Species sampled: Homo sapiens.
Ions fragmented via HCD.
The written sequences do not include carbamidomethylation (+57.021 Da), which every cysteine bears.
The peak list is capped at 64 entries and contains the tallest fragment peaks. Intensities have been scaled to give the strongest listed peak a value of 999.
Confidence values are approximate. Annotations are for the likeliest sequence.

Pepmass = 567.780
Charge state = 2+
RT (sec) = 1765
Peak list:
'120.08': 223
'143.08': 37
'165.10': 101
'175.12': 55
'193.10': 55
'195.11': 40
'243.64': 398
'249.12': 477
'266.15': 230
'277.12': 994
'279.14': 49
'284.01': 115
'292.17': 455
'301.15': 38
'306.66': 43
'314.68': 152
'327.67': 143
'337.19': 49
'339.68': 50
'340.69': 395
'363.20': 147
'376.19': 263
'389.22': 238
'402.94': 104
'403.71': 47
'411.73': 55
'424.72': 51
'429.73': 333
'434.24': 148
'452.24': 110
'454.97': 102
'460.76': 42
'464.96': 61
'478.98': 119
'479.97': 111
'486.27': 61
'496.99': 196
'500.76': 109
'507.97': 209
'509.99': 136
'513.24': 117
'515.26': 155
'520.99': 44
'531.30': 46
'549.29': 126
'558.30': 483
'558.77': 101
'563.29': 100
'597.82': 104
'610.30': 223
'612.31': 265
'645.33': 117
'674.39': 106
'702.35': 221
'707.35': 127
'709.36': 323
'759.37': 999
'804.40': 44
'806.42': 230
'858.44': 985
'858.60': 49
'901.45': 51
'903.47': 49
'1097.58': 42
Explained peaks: {"y1 +R": 175.12, "y5": 558.30, "y6 +S": 645.33, "y7 +G": 702.35, "y8 +G": 759.37, "y9 +V": 858.44, "y9²⁺": 429.73, "b2 +FE": 277.12, "b3 +V": 376.19, "a2": 249.12, "precursor-H2O²⁺": 558.77, "int. VGGS": 301.15, "imm(F)": 120.08}
Candidate peptides: {"FEVGGSPANTR": "99%"}
Monoisotopic mass: 1133.5465 Da
Residues the ladder does not order: F1-E2, P7-T10